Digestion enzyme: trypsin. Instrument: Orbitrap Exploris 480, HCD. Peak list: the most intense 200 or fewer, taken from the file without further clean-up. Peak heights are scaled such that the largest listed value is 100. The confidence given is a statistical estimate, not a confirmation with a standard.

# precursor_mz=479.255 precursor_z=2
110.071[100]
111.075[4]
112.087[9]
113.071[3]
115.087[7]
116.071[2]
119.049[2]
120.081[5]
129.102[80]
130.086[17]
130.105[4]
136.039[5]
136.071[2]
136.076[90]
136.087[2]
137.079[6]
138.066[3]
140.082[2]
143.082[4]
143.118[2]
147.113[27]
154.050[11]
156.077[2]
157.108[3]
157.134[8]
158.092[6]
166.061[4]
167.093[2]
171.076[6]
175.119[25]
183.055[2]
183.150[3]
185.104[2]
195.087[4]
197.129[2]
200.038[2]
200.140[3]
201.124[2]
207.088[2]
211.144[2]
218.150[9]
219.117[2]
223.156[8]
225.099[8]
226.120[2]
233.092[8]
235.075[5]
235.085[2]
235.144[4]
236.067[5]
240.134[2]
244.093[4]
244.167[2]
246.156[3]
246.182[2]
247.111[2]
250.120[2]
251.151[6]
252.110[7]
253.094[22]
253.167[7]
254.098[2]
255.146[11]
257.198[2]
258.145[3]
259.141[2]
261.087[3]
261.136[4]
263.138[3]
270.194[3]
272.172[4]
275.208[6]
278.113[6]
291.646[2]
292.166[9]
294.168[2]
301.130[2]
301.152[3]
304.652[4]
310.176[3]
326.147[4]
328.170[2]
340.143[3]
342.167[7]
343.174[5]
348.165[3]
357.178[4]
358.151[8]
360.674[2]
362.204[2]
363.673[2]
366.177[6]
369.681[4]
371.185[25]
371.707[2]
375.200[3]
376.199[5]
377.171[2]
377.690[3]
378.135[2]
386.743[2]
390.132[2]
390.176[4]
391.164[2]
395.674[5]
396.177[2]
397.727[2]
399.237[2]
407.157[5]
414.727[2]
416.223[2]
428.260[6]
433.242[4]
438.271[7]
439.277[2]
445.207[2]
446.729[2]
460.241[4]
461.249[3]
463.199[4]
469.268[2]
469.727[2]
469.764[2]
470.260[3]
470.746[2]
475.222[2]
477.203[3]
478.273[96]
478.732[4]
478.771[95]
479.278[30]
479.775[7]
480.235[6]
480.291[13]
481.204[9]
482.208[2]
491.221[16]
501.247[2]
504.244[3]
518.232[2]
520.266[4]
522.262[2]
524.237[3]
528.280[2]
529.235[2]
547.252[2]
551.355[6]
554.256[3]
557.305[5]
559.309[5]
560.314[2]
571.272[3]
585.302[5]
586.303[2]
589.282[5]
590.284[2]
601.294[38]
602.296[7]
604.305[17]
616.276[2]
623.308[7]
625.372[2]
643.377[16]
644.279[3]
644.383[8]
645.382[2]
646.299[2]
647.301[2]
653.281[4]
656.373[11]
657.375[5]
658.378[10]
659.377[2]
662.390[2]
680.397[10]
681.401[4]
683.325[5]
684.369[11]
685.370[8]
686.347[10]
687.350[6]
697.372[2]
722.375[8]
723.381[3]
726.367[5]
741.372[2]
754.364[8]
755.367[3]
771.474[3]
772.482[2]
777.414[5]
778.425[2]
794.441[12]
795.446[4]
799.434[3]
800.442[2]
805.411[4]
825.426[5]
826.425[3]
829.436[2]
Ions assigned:
  136.076 immonium Y
  129.102 y1-H2O
  147.113 y1
  130.086 y1-NH3
  794.441 y6
  680.397 y5
  438.271 y3
  137.079 immonium Y iso1
  275.208 y2
  278.113 b2
  551.355 y4
  407.157 b3
  777.414 y6-NH3
  130.105 y1-H2O iso1
  357.178 internal NEI
  681.401 y5 iso1
  795.446 y6 iso1
  261.087 b2-NH3
  662.390 y5-H2O
  470.746 p-NH3++
  439.277 y3 iso1
  250.120 a2
  390.132 b3-NH3
  397.727 y6++
  257.198 y2-H2O
Leading candidate: YNEIYKK
Reliability: 99%
Chemical formula: C45H68N10O13
Calculated mass: 956.4967 Da
Matched intensity: 22%
Bond coverage: 6 of 6
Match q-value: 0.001